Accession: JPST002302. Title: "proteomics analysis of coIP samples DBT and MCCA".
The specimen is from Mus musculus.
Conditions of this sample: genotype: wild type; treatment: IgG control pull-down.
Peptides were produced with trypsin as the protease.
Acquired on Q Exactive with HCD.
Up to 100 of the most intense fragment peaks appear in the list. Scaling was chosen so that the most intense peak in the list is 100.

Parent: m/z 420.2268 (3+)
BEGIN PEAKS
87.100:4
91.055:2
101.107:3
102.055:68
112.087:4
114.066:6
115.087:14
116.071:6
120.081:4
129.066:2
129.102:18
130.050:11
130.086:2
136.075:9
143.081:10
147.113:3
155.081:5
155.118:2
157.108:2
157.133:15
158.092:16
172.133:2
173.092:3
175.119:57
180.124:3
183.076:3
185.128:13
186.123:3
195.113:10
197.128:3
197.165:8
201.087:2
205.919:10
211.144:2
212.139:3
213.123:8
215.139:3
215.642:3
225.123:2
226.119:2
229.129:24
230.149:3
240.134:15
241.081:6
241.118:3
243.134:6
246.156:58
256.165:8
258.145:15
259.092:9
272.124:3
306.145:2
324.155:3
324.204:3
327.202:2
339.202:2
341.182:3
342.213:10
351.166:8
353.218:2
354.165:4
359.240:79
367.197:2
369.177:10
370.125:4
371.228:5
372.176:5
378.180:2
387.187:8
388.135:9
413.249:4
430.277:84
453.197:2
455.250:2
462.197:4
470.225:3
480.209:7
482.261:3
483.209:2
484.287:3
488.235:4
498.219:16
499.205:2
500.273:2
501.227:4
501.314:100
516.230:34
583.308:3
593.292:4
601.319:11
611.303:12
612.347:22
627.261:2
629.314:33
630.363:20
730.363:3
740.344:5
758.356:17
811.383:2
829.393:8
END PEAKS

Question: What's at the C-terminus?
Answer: R = arginine.

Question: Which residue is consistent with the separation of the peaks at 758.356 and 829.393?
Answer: Taking the difference yields 71.037, in agreement with alanine (A), residue mass 71.037.

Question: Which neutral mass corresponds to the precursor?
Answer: Mass (neutral) 1257.659 Da, computed as (m/z − 1.00728) × 3.

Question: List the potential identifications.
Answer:
1. MPRC[Carbamidomethyl]RGAALAR | near certain

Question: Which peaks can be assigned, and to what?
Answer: 112.087: imm. R-NH3 | 115.087: internal AA-CO | 129.066: internal GA | 143.081: internal AA | 157.108: y1-H2O | 157.133: internal AL-CO | 158.092: y1-NH3 | 175.119: y1 | 180.124: y3^2 | 185.128: internal AL | 215.642: y4^2 | 229.129: y2-NH3 | 246.156: y2 | 256.165: internal AAL | 327.202: internal AALA | 342.213: y3-NH3 | 351.166: b5^2 | 359.240: y3 | 413.249: y4-NH3 | 430.277: y4 | 484.287: y5-NH3 | 501.314: y5 | 730.363: a6 | 740.344: b6-H2O | 758.356: b6 | 811.383: b7-H2O | 829.393: b7